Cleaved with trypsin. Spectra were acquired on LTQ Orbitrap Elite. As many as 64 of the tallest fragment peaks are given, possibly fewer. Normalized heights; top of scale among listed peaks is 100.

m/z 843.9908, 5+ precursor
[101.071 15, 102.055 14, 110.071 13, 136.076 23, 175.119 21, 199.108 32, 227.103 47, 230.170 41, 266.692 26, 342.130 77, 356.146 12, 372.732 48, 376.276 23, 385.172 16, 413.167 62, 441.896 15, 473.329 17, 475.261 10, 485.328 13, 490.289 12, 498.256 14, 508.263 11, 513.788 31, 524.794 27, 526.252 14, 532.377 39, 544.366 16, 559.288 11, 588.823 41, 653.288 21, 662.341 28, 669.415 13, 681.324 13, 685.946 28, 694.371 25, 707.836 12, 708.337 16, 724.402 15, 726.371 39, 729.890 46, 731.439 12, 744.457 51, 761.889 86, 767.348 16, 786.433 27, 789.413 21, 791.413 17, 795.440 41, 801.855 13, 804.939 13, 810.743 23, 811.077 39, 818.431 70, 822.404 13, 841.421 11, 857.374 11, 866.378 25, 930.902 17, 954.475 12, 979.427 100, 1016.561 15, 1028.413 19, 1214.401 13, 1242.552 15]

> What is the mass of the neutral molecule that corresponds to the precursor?
Using (m/z − 1.00728) × 5, the mass is 4214.918 Da.

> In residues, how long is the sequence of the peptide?
The peptide has 33 residues.

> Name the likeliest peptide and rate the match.
[TMT6plex]-M[Oxidation]LPHAPGVQM[Oxidation]QAIPEDAIPEES[Phospho]GDEDEEDPDK[TMT6plex]R
P(correct): 99%
Other contenders: none

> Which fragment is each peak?
  175.119 y1
  532.377 y2
  266.692 y2^2
  744.457 y4
  372.732 y4^2
  559.288 y7^2
  681.324 y9^2
  767.348 y11^2
  1028.413 y15^2
  685.946 y15^3
  490.289 b2
  724.402 b4
  795.440 b5
  475.261 b7^2
  524.794 b8^2
  588.823 b9^2
  662.341 b10^2
  726.371 b11^2
  761.889 b12^2
  818.431 b13^2
  801.855 y12-98^2
  866.378 y13-98^2
  930.902 y14-98^2
  979.427 y15-98^2
  731.439 b5-64
  199.108 internal PE-28
  227.103 internal PE
  342.130 internal PED
  356.146 internal PEE
  413.167 internal PEDA
  526.252 internal PEDAI
  101.071 Q immonium
  102.055 E immonium
  110.071 H immonium
  230.170 cleaved tag